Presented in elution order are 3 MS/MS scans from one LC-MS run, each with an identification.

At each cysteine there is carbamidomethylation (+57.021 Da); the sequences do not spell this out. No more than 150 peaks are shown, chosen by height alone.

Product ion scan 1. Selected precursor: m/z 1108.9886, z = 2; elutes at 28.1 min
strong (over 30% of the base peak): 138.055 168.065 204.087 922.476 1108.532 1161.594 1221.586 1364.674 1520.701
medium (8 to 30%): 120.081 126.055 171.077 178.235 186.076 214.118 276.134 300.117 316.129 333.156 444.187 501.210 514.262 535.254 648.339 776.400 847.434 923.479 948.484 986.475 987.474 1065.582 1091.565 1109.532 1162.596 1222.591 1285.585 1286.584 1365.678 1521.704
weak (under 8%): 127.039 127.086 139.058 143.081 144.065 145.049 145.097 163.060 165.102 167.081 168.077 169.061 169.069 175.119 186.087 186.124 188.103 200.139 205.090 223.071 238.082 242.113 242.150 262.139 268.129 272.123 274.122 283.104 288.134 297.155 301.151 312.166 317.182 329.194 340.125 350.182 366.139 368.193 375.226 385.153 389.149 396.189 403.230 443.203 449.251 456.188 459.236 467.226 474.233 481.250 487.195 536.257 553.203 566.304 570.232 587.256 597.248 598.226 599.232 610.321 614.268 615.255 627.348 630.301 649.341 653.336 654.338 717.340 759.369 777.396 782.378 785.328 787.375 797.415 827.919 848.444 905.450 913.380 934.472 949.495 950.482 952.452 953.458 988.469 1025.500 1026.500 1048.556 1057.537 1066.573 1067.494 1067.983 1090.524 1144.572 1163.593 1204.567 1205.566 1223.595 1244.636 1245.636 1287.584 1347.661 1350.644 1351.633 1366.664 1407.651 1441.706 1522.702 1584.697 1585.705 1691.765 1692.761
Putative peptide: N[+1054.3700]VTAQICIDK as its M+1 isotope (90%)
Species: Homo sapiens | Residues the ladder does not order: N1-V2, D9-K10
Interpreted peaks:
  138.055 oxonium HexNAc fragment
  139.058 oxonium HexNAc fragment isotope
  144.065 oxonium HexNAc fragment
  168.065 oxonium HexNAc-2H2O
  169.069 oxonium HexNAc-2H2O isotope
  186.076 oxonium HexNAc-H2O
  204.087 oxonium HexNAc
  205.090 oxonium HexNAc isotope
  214.118 b2+
  242.150 int. QI
  262.139 y2+
  274.122 int. IC
  301.151 int. TAQ
  366.139 oxonium HexHexNAc
  368.193 b4-H2O+
  389.149 int. CID
  514.262 b5+
  535.254 y4+
  536.257 y4+ isotope
  610.321 b6-NH3+
  627.348 b6+
  648.339 y5+
  649.341 y5+ isotope
  759.369 y6-NH3+
  776.400 y6+
  787.375 b7+
  847.434 y7+
  848.444 y7+ isotope
  948.484 y8+
  949.495 y8+ isotope
  1161.594 Y0+
  1162.596 Y0+ isotope
  1163.593 Y0+ 2nd isotope
  1364.674 Y1+
  1365.678 Y1+ isotope

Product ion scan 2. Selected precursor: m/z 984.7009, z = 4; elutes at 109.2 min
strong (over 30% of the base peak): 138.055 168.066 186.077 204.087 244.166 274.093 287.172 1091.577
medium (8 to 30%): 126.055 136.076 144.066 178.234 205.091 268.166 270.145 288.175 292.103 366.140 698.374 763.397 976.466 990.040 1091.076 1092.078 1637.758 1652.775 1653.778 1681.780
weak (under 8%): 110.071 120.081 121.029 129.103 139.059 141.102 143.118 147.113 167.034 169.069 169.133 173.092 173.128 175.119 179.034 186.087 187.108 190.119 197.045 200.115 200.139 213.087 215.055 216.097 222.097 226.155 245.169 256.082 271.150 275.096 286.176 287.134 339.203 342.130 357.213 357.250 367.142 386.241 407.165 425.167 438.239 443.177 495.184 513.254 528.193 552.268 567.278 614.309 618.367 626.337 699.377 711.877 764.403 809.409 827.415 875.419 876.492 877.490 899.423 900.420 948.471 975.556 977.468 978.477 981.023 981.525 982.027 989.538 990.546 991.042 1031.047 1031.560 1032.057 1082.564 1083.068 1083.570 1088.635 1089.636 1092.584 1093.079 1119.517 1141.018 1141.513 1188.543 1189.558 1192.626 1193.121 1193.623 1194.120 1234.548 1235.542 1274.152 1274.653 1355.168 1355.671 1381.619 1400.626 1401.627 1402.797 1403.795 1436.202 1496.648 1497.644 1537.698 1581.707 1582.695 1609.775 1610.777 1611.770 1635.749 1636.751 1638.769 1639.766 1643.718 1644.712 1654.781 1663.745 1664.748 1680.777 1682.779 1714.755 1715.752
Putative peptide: NSFNISNLLVLHLSHNR plus an N-glycan near 1956 Da; its composition is open, taking the precursor as the M+2 isotope peak (90%)
Interpreted peaks:
  110.071 imm. H
  120.081 imm. F
  138.055 oxonium HexNAc fragment
  139.059 oxonium HexNAc fragment isotope
  144.066 oxonium HexNAc fragment
  168.066 oxonium HexNAc-2H2O
  169.069 oxonium HexNAc-2H2O isotope
  175.119 y1+
  186.077 oxonium HexNAc-H2O
  204.087 oxonium HexNAc
  205.091 oxonium HexNAc isotope
  271.150 y2-H2O+
  366.140 oxonium HexHexNAc
  367.142 oxonium HexHexNAc isotope
  513.254 y4+
  528.193 oxonium Hex2HexNAc
  626.337 y5+
  763.397 y6+
  764.403 y6+ isotope
  975.556 y8+
  989.538 Y0++
  990.040 Y0++ isotope
  990.546 Y0++ 2nd isotope
  991.042 Y0++ 3rd isotope
  1088.635 y9+
  1089.636 y9+ isotope
  1091.076 Y1++
  1091.577 Y1++ isotope
  1092.078 Y1++ 2nd isotope
  1092.584 Y1++ 3rd isotope
  1192.626 Y2++
  1193.121 Y2++ isotope
  1193.623 Y2++ 2nd isotope
  1194.120 Y2++ 3rd isotope
  1402.797 y12+
  1403.795 y12+ isotope

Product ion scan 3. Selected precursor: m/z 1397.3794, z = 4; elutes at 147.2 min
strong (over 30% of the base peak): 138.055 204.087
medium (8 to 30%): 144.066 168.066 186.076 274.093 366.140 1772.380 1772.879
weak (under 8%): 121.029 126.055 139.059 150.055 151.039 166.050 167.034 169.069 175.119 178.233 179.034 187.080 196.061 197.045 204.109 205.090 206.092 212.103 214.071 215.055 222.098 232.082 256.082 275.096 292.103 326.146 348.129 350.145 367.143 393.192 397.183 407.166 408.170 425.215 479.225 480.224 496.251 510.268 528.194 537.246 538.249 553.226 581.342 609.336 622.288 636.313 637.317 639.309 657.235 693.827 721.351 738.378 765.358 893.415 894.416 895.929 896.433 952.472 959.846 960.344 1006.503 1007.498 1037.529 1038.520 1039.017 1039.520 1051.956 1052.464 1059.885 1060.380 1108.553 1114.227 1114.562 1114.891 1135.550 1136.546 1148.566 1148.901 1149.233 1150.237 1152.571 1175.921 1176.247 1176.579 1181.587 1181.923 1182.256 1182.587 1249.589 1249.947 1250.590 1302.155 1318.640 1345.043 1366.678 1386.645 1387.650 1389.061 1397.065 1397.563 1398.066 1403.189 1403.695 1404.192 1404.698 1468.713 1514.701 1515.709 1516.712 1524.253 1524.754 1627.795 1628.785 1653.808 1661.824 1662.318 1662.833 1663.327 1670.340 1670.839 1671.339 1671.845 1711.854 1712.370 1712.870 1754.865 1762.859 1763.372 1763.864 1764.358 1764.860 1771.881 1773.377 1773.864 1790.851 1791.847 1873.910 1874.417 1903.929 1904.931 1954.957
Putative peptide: VPNNALEGLEN[+2245.7990]LTALYLQHNEIQEVGSSMR as its M+1 isotope (90%)
Species: Homo sapiens | Residues the ladder does not order: V1-A5, G8-L12, T13-L15, S27-R30
Interpreted peaks:
  138.055 oxonium HexNAc fragment
  139.059 oxonium HexNAc fragment isotope
  144.066 oxonium HexNAc fragment
  168.066 oxonium HexNAc-2H2O
  169.069 oxonium HexNAc-2H2O isotope
  186.076 oxonium HexNAc-H2O
  187.080 oxonium HexNAc-H2O isotope
  204.087 oxonium HexNAc
  205.090 oxonium HexNAc isotope
  206.092 oxonium HexNAc 2nd isotope
  212.103 int. PN
  274.093 oxonium NeuAc-H2O
  275.096 oxonium NeuAc-H2O isotope
  292.103 oxonium NeuAc
  326.146 int. PNN
  366.140 oxonium HexHexNAc
  367.143 oxonium HexHexNAc isotope
  397.183 int. PNNA
  480.224 y4+
  496.251 b5+
  510.268 int. PNNAL
  528.194 oxonium Hex2HexNAc
  537.246 y5+
  538.249 y5+ isotope
  581.342 a6+
  609.336 b6+
  636.313 y6+
  637.317 y6+ isotope
  639.309 int. PNNALE
  657.235 oxonium HexHexNAcNeuAc
  693.827 y12++
  738.378 b7+
  765.358 y7+
  893.415 y8+
  894.416 y8+ isotope
  1006.503 y9+
  1007.498 y9+ isotope
  1038.520 y18++
  1039.017 y18++ isotope
  1039.520 y18++ 2nd isotope
  1135.550 y10+
  1136.546 y10+ isotope
  1181.587 Y1+++
  1181.923 Y1+++ isotope
  1182.256 Y1+++ 2nd isotope
  1182.587 Y1+++ 3rd isotope
  1249.589 y11+
  1250.590 y11+ isotope
  1386.645 y12+
  1387.650 y12+ isotope
  1514.701 y13+
  1515.709 y13+ isotope
  1516.712 y13+ 2nd isotope
  1627.795 y14+
  1628.785 y14+ isotope
  1670.340 Y0++
  1670.839 Y0++ isotope
  1671.339 Y0++ 2nd isotope
  1671.845 Y0++ 3rd isotope
  1771.881 Y1++
  1772.380 Y1++ isotope
  1772.879 Y1++ 2nd isotope
  1773.377 Y1++ 3rd isotope
  1790.851 y15+
  1791.847 y15+ isotope

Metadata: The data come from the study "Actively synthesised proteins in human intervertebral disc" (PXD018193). The sample originates from Homo sapiens. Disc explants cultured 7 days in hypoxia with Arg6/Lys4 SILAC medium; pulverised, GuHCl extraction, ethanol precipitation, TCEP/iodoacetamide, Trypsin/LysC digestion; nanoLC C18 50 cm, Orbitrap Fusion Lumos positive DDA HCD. Sample conditions: material: nucleus pulposus; clinical group: adolescent idiopathic scoliosis (young, non-degenerated); treatment: ex vivo explant culture with heavy arginine and lysine in hypoxia (1% oxygen); time: 7 days; medium: arginine- and lysine-free alpha-MEM with 10% dialysed FBS, Arg6 and Lys4. Digestion protease: trypsin. MS2 spectra: HCD, acquired on Orbitrap Fusion Lumos.